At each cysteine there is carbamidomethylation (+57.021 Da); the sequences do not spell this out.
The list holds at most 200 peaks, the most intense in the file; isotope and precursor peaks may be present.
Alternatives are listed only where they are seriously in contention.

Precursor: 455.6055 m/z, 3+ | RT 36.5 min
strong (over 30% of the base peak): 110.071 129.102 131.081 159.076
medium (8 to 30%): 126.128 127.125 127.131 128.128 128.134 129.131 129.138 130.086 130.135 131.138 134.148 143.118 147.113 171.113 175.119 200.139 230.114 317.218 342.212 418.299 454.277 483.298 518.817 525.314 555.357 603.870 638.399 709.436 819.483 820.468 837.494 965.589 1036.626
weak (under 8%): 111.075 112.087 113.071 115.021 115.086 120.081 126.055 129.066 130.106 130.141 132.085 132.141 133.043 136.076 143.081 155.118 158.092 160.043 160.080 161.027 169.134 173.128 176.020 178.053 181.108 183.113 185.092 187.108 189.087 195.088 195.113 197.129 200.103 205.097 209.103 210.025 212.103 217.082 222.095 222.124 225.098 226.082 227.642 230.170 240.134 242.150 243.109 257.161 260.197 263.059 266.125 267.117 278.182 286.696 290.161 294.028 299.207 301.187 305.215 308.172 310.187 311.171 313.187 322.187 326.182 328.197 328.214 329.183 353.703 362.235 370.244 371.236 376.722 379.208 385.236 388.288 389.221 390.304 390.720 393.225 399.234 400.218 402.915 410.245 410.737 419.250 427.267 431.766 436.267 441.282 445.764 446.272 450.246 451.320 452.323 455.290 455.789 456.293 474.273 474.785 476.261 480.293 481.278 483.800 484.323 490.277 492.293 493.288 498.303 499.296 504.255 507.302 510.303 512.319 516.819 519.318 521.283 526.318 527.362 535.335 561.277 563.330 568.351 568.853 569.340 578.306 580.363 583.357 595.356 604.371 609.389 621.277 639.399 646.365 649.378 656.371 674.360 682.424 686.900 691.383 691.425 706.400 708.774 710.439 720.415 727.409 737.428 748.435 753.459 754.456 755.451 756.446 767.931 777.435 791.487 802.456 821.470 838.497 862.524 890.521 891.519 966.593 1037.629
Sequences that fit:
  SAAVAKQALAHGLK (99%)
PTMs: none
Precursor error: +0.8 ppm
Cleavages seen: 12 of 13
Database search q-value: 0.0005
Species: Mus musculus
Measured neutral mass: 1363.795 Da
Order not shown by the fragments: S1-A2
Fragment ions:
mz,ion
110.071,imm. H
111.075,imm. H M+1
115.086,int. AA-CO
129.102,y1-H2O
130.086,y1-NH3
131.081,a2
132.085,a2 M+1
143.081,int. AA
143.118,int. AV-CO
147.113,y1
159.076,b2
160.080,b2 M+1
171.113,int. AV
181.108,int. AH-CO
195.088,int. HG
200.103,int. QA
200.139,int. AK
209.103,int. AH
212.103,b3-H2O
227.642,y4²⁺
230.114,b3
242.150,int. AAV
257.161,int. KQ
260.197,y2
266.125,int. AHG
299.207,y3-H2O
301.187,a4
308.172,int. HGL
311.171,b4-H2O
313.187,int. QAL
317.218,y3
322.187,int. LAH
328.197,int. AKQ
329.183,b4
370.244,int. AVAK
379.208,int. LAHG
393.225,int. ALAH
399.234,int. AKQA
400.218,b5
402.915,y12³⁺
410.737,y8-NH3²⁺
419.250,y8²⁺
427.267,int. VAKQ
436.267,y4-H2O
441.282,int. KQAL
474.785,y9-NH3²⁺
483.298,y9²⁺
483.800,y9²⁺ M+1
510.303,b6-H2O
518.817,y10²⁺
519.318,y10²⁺ M+1
525.314,y5
526.318,y5 M+1
568.351,y11²⁺
568.853,y11²⁺ M+1
595.356,y12-NH3²⁺
603.870,y12²⁺
604.371,y12²⁺ M+1
638.399,y6
639.399,y6 M+1
656.371,b7
709.436,y7
710.439,y7 M+1
727.409,b8
820.468,y8-NH3
821.470,y8-NH3 M+1
837.494,y8
838.497,y8 M+1
965.589,y9
966.593,y9 M+1
1036.626,y10
1037.629,y10 M+1

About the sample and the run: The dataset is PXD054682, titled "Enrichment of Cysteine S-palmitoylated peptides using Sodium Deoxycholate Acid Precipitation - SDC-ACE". The study covers Acyrthosiphon pisum and Mus musculus. The sample: material: tissue membrane protein fraction (pooled TMT mix of six tissues); tmt channels: kidney, heart, brain, liver, brown adipose tissue, white adipose tissue (2 replicates each), tissue mixture; extract: SDC-ACE enriched de-palmitoylated peptides; method: TMTpro labelling, high pH RP fractionation, Orbitrap Exploris 480, HCD; fraction: high pH fraction 03. Protease: trypsin. Dissociation method: HCD.